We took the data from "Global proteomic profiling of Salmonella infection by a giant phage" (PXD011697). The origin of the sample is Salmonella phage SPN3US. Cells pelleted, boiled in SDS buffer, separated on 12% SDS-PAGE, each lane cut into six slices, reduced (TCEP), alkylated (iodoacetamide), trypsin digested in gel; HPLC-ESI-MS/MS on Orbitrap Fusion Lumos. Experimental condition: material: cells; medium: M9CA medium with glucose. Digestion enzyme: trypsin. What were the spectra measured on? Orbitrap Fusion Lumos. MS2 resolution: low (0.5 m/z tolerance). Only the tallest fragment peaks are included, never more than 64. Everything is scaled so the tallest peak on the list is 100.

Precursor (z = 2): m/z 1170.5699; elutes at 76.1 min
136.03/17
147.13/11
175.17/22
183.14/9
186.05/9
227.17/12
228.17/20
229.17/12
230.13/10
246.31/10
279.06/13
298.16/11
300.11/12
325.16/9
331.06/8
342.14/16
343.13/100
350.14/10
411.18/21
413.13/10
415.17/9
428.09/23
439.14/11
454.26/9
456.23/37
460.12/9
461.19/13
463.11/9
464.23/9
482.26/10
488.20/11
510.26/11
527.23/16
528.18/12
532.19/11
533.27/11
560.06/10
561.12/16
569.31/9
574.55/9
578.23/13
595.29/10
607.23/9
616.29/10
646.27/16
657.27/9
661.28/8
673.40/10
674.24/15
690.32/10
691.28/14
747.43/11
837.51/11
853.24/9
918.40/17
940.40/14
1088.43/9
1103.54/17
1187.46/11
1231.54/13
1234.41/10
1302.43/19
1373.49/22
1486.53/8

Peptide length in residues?
21 amino acid residues.

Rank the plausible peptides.
LNDLLAYDSTTNTGNMQELVK - 99%

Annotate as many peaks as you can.
136.03  immonium Y
147.13  y1
228.17  b2 or y2-H2O
325.16  b3-H2O
343.13  b3
439.14  b4-NH3
456.23  b4
488.20  y4
569.31  b5
616.29  y5
747.43  y6
918.40  y8 or b8
1088.43  b10-H2O

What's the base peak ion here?
m/z 343.13 is labelled b3, which refers to the first 3 residues (LND), charge 1+.

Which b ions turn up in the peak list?
b3, b4 and b5.

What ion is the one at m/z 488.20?
You are looking at y4 at m/z 488.20, which corresponds to the last 4 residues (ELVK), charge 1+.

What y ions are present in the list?
y1, y4, y5 and y6.